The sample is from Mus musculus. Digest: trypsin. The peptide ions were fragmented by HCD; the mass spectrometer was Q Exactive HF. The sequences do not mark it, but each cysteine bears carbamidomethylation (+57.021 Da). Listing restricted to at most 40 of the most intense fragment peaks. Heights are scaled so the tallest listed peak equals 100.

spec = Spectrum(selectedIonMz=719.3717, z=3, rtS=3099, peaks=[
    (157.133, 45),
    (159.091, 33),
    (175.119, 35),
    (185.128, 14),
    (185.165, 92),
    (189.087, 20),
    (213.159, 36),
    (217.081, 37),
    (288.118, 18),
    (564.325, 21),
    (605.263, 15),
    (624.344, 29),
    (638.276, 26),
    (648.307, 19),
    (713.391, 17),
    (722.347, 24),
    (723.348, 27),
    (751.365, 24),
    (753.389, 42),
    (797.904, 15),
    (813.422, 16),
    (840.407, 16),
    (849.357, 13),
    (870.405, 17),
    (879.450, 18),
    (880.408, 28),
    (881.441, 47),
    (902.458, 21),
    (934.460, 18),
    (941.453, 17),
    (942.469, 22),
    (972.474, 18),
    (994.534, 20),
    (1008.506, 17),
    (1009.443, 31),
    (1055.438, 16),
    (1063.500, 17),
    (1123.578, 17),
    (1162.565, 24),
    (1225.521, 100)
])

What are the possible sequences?
VLWYKDEVEIQESSKFR, very strong

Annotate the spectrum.
imm(W) = 159.091 | y1 = 175.119 | a2 = 185.165 | internal ES-28 = 189.087 | b2 = 213.159 | internal ES = 217.081 | y5 = 624.344 | y6 = 753.389 | y13^2+ = 797.904 | y14^2+ = 879.450 | y7 = 881.441 | b7 = 934.460 | y15^2+ = 972.474 | y8 = 994.534 | y9 = 1123.578 | b9 = 1162.565

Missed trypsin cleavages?
Missed cleavage count: 2; located after K5 and K15.